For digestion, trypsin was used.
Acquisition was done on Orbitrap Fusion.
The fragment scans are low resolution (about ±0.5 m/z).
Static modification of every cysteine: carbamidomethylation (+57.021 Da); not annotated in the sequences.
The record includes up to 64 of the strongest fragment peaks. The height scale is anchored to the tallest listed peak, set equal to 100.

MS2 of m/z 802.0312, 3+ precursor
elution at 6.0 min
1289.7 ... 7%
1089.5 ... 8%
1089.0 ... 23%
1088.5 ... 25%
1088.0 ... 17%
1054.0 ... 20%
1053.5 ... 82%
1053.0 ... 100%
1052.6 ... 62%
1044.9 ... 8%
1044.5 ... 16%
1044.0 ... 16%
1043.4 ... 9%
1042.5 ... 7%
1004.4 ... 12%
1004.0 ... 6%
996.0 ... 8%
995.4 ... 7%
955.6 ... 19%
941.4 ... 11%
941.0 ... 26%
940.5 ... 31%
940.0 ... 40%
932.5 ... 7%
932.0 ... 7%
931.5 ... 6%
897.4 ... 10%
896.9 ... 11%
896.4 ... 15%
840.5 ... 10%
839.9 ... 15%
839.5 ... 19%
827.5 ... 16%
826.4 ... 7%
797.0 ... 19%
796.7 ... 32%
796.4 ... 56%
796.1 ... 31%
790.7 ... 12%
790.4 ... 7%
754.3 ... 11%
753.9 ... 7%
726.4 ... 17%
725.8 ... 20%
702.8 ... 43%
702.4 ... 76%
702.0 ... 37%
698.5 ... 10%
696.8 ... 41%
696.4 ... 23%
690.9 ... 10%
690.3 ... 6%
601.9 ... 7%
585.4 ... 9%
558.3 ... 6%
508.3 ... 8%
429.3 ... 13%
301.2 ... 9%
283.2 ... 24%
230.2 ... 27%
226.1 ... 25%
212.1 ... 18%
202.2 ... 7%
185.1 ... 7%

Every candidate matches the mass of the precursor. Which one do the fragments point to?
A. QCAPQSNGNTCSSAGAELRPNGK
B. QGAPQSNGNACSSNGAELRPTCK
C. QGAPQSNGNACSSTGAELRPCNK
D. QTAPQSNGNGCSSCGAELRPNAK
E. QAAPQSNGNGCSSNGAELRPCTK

Choice D (QTAPQSNGNGCSSCGAELRPNAK). The matched b and y ions number 4 for A, 0 for B, 1 for C, 17 for D and 2 for E.

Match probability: 0.99
Fragment matches:
* 202.2 = a2
* 212.1 = b2-18
* 230.2 = b2
* 283.2 = b3-18
* 301.2 = b3
* 429.3 = y4
* 508.3 = b5-18
* 585.4 = y5
* 698.5 = y6
* 702.4 = y20^3+
* 796.4 = parent-18^3+
* 827.5 = y7
* 839.5 = y16^2+
* 896.4 = y17^2+
* 940.0 = y18^2+
* 955.6 = y9 or b10
* 1004.0 = y19^2+
* 1052.6 = y20^2+
* 1088.0 = y21^2+